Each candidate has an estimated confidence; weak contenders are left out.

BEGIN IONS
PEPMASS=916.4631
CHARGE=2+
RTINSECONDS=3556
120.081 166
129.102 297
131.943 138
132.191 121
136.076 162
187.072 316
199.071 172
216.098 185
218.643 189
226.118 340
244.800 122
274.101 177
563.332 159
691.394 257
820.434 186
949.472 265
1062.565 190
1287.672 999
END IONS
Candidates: {"SAGESLPQIEEGAFAGLR": "45%", "SAGESLPQLEEGAFAGLR": "45%"}
Measured neutral mass: 1830.912 Da
Peak identities for the leading candidate: 120.08 = immonium F, 187.07 = GE internal, 216.10 = b3, 226.12 = PQ internal, 563.33 = y5, 691.39 = y7, 820.43 = y8, 949.47 = y9, 1062.57 = y10, 1287.67 = y12

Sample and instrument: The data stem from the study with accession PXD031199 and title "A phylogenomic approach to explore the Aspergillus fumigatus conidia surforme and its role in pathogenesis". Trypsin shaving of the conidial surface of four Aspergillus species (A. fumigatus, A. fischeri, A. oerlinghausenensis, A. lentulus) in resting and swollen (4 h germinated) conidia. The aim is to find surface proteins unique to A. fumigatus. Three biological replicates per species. Experimental condition: material: conidial surface peptides (trypsin shaving); medium: potato dextrose agar. Digestion of the proteins employed trypsin. What were the spectra measured on? Q Exactive HF.